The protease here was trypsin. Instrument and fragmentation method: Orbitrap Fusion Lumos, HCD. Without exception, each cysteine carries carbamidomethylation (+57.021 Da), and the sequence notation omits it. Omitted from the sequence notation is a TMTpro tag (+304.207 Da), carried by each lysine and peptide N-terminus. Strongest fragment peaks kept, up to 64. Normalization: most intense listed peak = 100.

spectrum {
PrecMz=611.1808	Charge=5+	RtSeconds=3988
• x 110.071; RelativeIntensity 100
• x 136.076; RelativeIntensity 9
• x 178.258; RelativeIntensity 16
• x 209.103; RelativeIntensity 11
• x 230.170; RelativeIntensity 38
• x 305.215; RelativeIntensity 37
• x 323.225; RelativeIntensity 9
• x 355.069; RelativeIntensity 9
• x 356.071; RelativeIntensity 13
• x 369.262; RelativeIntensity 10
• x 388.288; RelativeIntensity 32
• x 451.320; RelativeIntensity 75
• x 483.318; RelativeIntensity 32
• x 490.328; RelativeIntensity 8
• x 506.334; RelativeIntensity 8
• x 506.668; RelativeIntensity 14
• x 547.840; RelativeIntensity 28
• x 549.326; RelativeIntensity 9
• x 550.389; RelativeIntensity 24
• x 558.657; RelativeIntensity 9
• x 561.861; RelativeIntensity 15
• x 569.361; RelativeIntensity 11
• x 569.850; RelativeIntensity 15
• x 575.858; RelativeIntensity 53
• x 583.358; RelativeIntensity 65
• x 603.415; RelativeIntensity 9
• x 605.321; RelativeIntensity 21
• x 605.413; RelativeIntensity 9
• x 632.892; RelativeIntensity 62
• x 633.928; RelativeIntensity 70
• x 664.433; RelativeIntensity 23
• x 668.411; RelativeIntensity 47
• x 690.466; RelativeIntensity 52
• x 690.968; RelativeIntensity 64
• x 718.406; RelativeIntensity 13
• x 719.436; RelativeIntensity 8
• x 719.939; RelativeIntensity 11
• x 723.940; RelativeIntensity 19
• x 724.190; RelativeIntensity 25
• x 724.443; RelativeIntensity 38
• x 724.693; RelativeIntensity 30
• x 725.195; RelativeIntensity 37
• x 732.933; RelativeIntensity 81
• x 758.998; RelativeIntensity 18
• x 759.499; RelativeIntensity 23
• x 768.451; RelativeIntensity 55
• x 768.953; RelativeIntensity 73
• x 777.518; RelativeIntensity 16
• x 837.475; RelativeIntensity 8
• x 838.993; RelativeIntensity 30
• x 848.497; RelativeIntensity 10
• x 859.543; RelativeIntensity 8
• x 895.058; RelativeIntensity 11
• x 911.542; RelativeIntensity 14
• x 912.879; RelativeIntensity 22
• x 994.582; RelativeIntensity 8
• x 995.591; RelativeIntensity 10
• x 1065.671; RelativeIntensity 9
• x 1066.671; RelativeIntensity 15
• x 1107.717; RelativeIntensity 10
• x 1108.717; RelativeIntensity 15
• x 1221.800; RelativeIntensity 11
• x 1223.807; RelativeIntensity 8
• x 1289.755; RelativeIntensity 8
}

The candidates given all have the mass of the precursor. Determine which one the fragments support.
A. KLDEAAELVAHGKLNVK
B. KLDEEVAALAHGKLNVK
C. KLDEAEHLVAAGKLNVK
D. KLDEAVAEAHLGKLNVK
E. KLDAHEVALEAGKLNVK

D, that is, KLDEAVAEAHLGKLNVK. Matching the b and y ions to the spectrum gives 10 for A, 10 for B, 10 for C, 17 for D and 8 for E.

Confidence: confident, 99%
Assigned peaks: 451.320 is y1, 550.389 is y2, 664.433 is y3, 777.518 is y4, 605.413 is y5 2+, 633.928 is y6 2+, 690.466 is y7 2+, 758.998 is y8 2+, 506.334 is y8 3+, 369.262 is b1 2+, 483.318 is b3 2+, 547.840 is b4 2+, 583.358 is b5 2+, 632.892 is b6 2+, 668.411 is b7 2+, 732.933 is b8 2+, 768.451 is b9 2+, 209.103 is internal AH, 603.415 is internal LGK, 110.071 is imm H, 305.215 is whole tag, 506.668 is y8 3+ 13C, 690.968 is y7 2+ 13C, 759.499 is y8 2+ 13C, 768.953 is b9 2+ 13C